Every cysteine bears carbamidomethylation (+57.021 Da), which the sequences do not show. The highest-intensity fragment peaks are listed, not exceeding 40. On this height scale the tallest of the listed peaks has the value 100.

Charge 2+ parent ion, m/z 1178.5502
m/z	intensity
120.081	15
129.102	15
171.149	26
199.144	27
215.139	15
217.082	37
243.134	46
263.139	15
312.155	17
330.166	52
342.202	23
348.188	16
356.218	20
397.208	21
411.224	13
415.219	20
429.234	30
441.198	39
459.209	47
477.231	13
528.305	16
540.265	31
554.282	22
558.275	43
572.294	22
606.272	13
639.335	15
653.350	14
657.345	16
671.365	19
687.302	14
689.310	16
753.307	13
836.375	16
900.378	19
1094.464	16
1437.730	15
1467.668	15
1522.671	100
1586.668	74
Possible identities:
- VVSELELPMSIEEFM[Oxidation]EESNK: almost certain, 99%
Modifications: oxidation on M15 | Elemental formula: C101H162N22O38S2 | Calculated monoisotopic mass: 2355.0862 Da | Precursor mass error: -0.1 ppm | Matched intensity: 64% | Cleavages seen: 10 of 19 | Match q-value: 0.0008 | From protein: pseudouridine 5'-phosphatase (LOC118277999, A0A2H1WMW9) | Position in protein: 59-78 | Neutral mass: 2355.086 Da | Order not shown by the fragments: S3-E4, P8-E13, S18-K20
Marked peaks: 1522.671 = y13-64, 1586.668 = y13, 330.166 = internal SEL, 459.209 = internal SELE, 429.234 = internal VSEL, 199.144 = b2, 171.149 = a2, 397.208 = b4-18, 356.218 = internal LEL, 415.219 = b4, 900.378 = y7, 312.155 = internal SEL-18, 657.345 = b6, 836.375 = y7-64, 689.310 = y6-64, 1094.464 = y9-64, 528.305 = b5, 348.188 = y3, 639.335 = b6-18, 120.081 = Imm-F, 129.102 = y1-18, 687.302 = internal PMSIEE, 753.307 = y6, 606.272 = y5, 477.231 = y4

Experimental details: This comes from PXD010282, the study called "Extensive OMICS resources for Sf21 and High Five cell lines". Species listed for the study: Spodoptera frugiperda and Trichoplusia ni. Sample details: strain: Sf21; material: cells; extract: tryptic peptides, high pH reversed-phase prefractionated; method: MaxQuant Andromeda peak list, HCD FTMS. Protease used: trypsin. The peak lists were processed by MaxQuant, which moves fragments of known charge to their 1+ m/z.